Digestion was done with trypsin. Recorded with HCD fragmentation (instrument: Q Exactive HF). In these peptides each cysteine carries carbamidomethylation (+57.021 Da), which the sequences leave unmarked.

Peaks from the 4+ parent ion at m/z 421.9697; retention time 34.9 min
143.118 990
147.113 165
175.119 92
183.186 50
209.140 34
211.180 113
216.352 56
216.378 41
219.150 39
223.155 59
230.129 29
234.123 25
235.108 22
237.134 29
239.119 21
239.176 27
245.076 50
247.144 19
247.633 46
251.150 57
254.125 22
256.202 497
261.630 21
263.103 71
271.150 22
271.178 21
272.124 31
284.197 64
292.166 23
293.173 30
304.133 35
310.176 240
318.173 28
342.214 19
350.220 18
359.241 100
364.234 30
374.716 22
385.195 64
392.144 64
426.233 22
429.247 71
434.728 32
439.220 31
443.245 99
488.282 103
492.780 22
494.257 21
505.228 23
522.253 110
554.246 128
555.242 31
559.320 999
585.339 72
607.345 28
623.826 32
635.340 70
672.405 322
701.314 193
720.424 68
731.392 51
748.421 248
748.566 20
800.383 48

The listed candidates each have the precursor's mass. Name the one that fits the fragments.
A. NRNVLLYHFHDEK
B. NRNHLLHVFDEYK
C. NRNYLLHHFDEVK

Option B, NRNHLLHVFDEYK.

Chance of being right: 0.99
Peak identities:
* 147.11 = y1 +K
* 310.18 = y2 +Y
* 439.22 = y3 +E
* 554.25 = y4 +D
* 701.31 = y5 +F
* 800.38 = y6 +V
* 271.15 = b2 +NR
* 385.20 = b3 +N
* 522.25 = b4 +H
* 261.63 = b4²⁺
* 635.34 = b5 +L
* 318.17 = b5²⁺
* 748.42 = b6 +L
* 374.72 = b6²⁺
* 443.25 = b7²⁺ +H
* 492.78 = b8²⁺ +V
* 623.83 = b10²⁺ +FD
* 292.17 = y2-H2O
* 254.13 = b2-NH3
* 505.23 = b4-NH3
* 731.39 = b6-NH3
* 434.73 = b7-NH3²⁺
* 494.26 = a4
* 607.35 = a5
* 720.42 = a6
* 350.22 = int LHV
* 364.23 = int HLL
* 392.14 = int FDE